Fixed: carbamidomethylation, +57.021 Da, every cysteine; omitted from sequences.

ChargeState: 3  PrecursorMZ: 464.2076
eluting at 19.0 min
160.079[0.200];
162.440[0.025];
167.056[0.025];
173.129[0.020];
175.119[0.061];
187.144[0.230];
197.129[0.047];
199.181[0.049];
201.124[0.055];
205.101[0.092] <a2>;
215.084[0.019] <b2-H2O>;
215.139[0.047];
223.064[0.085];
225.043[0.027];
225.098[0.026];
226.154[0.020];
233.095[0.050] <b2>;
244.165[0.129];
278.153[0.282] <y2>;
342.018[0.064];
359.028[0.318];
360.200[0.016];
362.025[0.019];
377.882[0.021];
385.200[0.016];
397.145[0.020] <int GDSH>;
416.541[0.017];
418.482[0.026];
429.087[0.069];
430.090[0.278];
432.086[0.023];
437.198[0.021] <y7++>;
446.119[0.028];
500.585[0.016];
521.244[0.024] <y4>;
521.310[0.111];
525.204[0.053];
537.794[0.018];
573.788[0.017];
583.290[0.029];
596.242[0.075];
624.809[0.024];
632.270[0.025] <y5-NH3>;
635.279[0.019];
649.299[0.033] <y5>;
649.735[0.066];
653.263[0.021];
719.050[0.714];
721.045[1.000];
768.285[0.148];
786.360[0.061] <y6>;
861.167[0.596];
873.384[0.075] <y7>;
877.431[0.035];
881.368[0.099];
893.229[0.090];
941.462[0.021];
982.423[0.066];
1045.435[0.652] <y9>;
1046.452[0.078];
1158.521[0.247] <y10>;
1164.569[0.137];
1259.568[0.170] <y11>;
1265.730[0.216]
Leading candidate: MTIGDSHQQDMK
Confidence: 99%
Other possibilities: n/a
Error: -0.5 ppm
Matched intensity: 24%
Peptide ends: one end was not made by the enzyme
Residues whose order the peaks leave open: G4-D5, Q9-D10, M11-K12

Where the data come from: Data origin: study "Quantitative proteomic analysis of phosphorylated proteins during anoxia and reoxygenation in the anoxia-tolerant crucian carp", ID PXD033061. Organism(s): Carassius carassius. Conditions of this sample: material: brain; extract: phosphopeptides (TiO2 enrichment). Digestion was done with trypsin. Mass spectrometer: Q Exactive.